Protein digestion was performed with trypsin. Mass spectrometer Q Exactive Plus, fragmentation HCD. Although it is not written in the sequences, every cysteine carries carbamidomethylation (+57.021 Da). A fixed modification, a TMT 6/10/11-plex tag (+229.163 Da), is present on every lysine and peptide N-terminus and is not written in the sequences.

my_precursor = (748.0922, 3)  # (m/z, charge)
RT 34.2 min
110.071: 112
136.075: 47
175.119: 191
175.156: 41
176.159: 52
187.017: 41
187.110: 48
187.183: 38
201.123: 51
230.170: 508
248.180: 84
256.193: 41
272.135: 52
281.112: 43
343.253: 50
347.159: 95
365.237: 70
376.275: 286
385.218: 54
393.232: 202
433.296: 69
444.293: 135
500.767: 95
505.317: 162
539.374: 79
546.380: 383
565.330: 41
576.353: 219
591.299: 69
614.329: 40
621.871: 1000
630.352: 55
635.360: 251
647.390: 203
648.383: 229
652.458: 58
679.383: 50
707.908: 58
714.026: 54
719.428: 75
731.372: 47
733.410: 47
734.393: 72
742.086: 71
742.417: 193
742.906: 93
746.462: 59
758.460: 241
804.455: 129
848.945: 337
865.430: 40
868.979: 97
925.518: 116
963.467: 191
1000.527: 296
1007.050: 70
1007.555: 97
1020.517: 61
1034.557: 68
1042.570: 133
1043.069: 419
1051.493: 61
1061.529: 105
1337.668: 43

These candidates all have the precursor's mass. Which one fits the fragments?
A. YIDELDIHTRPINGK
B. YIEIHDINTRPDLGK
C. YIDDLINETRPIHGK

YIEIHDINTRPDLGK, labeled B. Matched b and y ions by option: 6 for A, 17 for B and 5 for C.

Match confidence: 99%
Annotated peaks: 110.071 (Imm-H) | 136.075 (Imm-Y) | 230.170 (tag ion) | 365.237 (a1+) | 376.275 (y1+) | 393.232 (b1+) | 433.296 (y2+) | 500.767 (b6++) | 546.380 (y3+) | 565.330 (y8++) | 614.329 (b8++) | 621.871 (y9++) | 635.360 (b3+) | 679.383 (y10++) | 734.393 (b10-NH3++) | 742.086 (prec-H2O+++) | 742.417 (prec-NH3+++) | 742.906 (b10++) | 758.460 (y5+) | 804.455 (y12++) | 848.945 (b12++) | 868.979 (y13++) | 925.518 (y14++) | 1000.527 (b6+)